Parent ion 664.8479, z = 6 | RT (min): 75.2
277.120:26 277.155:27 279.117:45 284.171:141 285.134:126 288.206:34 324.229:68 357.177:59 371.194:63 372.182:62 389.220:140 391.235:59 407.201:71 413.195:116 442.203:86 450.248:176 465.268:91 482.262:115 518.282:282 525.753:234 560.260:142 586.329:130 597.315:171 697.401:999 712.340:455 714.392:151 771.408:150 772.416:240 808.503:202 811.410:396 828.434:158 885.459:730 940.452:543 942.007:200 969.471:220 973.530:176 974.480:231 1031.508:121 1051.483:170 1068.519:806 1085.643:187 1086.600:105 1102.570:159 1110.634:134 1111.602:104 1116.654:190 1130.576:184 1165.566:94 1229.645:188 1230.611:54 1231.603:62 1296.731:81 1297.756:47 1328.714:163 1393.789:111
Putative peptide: FHQFLVSETESGNISRQEAVSMIPPLLLNVEPHHK
Est. probability: 0.90
Modified residues: none
Precursor error: +1.9 ppm
Share of listed intensity explained: 28%
Bond coverage: 10 of 34
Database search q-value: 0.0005
Stretches of unproven order: F1-H2, L5-V6, S7-I23, P25-L26, L28-E31, P32-H33, H34-K35
Ions assigned:
697.401 → y12++
518.282 → y4
772.416 → b6
973.530 → y8
560.260 → b4
284.171 → y2
389.220 → int QFL
285.134 → b2
413.195 → b3
1393.789 → y12
1086.600 → y9
1165.566 → b21-NH3++
465.268 → y12+++
1296.731 → y11
324.229 → int PLL

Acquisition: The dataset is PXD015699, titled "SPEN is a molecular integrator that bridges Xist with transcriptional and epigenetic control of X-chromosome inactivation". Sample from Mus musculus. Experimental condition: material: nuclear extract; extract: GFP-trap immunoprecipitate. Protein digestion was performed with trypsin. Mass spectrometer Q Exactive HF-X, fragmentation HCD.